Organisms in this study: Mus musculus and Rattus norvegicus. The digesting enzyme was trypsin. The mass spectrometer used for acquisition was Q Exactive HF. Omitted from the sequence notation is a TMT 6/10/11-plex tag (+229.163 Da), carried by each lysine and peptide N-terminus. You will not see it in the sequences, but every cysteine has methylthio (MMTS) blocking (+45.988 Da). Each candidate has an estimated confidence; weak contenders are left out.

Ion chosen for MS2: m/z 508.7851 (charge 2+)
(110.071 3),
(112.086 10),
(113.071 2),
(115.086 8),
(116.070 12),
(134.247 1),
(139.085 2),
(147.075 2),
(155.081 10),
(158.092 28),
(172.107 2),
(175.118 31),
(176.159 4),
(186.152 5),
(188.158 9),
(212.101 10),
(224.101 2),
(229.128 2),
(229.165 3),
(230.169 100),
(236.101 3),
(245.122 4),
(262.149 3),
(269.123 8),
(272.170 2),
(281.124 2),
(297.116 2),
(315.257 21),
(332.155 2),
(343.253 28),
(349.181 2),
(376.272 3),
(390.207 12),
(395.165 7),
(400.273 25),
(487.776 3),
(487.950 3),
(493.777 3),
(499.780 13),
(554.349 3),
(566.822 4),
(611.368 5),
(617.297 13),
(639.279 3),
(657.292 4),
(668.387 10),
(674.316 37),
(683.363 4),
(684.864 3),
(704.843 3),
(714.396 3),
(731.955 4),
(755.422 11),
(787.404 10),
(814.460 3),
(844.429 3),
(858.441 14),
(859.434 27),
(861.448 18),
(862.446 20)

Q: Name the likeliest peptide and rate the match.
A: LGPGGGSSR
Probability: 99%
Other possibilities: none found

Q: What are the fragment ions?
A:
| m/z | ion |
|---|---|
| 230.17 | whole tag |
| 674.32 | y8+ |
| 175.12 | y1+ |
| 158.09 | y1-NH3+ |
| 343.25 | b1+ |
| 400.27 | b2+ |
| 315.26 | a1+ |
| 499.78 | p-H2O++ |
| 617.30 | y7+ |
| 755.42 | b7+ |
| 112.09 | imm. R-NH3 |
| 668.39 | b6+ |
| 212.10 | int. GPG |
| 155.08 | int. GP |
| 269.12 | int. GPGG |
| 611.37 | b5+ |
| 657.29 | y8-NH3+ |
| 245.12 | y2-NH3+ |
| 554.35 | b4+ |
| 262.15 | y2+ |
| 332.16 | y3-NH3+ |
| 349.18 | y3+ |

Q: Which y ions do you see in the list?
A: y1, y2, y3, y7 and y8.

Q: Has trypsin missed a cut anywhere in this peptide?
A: There are none.